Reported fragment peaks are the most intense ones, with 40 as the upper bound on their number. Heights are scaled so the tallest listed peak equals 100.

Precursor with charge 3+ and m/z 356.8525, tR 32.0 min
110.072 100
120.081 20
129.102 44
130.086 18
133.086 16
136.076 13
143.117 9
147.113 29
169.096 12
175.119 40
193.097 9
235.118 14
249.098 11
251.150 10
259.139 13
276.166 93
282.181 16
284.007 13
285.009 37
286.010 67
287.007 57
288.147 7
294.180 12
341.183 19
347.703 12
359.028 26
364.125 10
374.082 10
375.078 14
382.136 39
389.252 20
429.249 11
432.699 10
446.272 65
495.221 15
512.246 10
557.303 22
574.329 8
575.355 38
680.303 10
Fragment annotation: {"175.119": "y1", "276.166": "y2", "389.252": "y3", "446.272": "y4", "574.329": "y5", "382.136": "b3", "495.221": "b4", "680.303": "b6", "259.139": "y2-NH3", "429.249": "y4-NH3", "557.303": "y5-NH3", "364.125": "b3-H2O", "251.150": "internal-HL", "110.072": "imm H"}
Top candidate: DEHLQGLTR
Estimated confidence: firm
Theoretical neutral mass: 1067.5360 Da
Precursor error: -0.3 ppm
Matched intensity: 46%
Bond coverage: 6 of 8
From protein: F-box/LRR-repeat protein 12 (FBXL12, Q9NXK8)
Position in protein: 166-174
Organism: Homo sapiens
Measured neutral mass: 1067.536 Da
Stretches of unproven order: D1-H3

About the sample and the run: Sampled organism(s): Homo sapiens. Enzyme: trypsin. Fragmentation mode: HCD.